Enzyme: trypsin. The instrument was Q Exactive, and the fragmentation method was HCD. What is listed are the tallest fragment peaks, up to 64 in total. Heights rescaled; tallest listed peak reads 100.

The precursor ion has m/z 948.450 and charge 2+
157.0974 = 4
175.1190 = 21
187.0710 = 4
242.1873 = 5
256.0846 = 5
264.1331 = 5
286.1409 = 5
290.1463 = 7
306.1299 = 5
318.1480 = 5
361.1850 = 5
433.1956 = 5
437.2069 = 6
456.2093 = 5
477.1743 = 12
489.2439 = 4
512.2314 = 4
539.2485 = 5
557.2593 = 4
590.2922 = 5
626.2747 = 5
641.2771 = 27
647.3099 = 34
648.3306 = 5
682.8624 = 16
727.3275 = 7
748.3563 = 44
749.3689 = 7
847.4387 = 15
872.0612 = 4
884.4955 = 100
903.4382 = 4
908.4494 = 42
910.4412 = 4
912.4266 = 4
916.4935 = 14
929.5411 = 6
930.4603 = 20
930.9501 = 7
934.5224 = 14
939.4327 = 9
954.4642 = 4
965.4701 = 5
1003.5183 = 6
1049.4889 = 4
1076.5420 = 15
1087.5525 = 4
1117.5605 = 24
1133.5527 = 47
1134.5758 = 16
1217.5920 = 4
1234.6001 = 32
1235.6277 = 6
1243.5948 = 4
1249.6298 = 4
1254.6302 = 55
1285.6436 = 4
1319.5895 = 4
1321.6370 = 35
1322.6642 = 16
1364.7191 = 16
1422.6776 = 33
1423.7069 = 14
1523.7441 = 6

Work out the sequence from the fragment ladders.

Given a precursor m/z of 948.450 and a charge of 2+, the neutral mass equals 1894.885 Da.

y series, read from the C-terminus, starting from water plus a proton (19.018):
y1 175.1190: +156.1012 = R
y2 290.1463: +115.0273 = maybe D
y3 361.1850: +71.0387 = A
y4 489.2439: +128.0589 = Q
y5 590.2922: +101.0483 = T
y6 647.3099: +57.0177 = G
y7 748.3563: +101.0464 = T
y8 847.4387: +99.0824 = V
y10 1076.5420: +229.1033 = tentatively Q + T, order unknown
y11 1133.5527: +57.0107 = G
y12 1234.6001: +101.0474 = T
y13 1321.6370: +87.0369 = S
y14 1422.6776: +101.0406 = T
y15 1523.7441: +101.0665 = T
Difference between MH+ and the last y ion: 372.15 = maybe W + W

b ladder, starting at 1.007 for a proton, read from the N-terminus:
b 157.0974: +156.0901 = tentatively R, or G + V, order unknown
b 286.1409: +129.0435 = E
b 1049.4889: +763.3480 = unidentified residues

Across the two ladders, b 286.1409 to the complement of y 1523.7441: 87.02 = S

These singly charged ions give only part of the sequence: (156.0901 Da)ESTTSTG(229.1033 Da)VTGTQA(115.0273 Da)R.

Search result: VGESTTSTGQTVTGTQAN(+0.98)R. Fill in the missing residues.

Gap 156.0901 -> VG (156.090)
Gap 229.1033 -> QT (229.106)
Gap 115.0273 -> N(+0.98) (115.027)
Its calculated mass is 1894.887 Da, and the precursor gives 1894.885.

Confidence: near certain
Assigned peaks:
  175.1190 y1
  290.1463 y2
  361.1850 y3
  489.2439 y4
  590.2922 y5
  647.3099 y6
  748.3563 y7
  847.4387 y8
  1076.5420 y10
  1133.5527 y11
  1234.6001 y12
  1321.6370 y13
  1422.6776 y14
  1523.7441 y15
  157.0974 b2
  286.1409 b3
  1049.4889 b11
  930.4603 y9-H2O
  1217.5920 y12-NH3
  456.2093 b5-H2O
  557.2593 b6-H2O
  939.4327 parent-H2O++
  187.0710 int. GE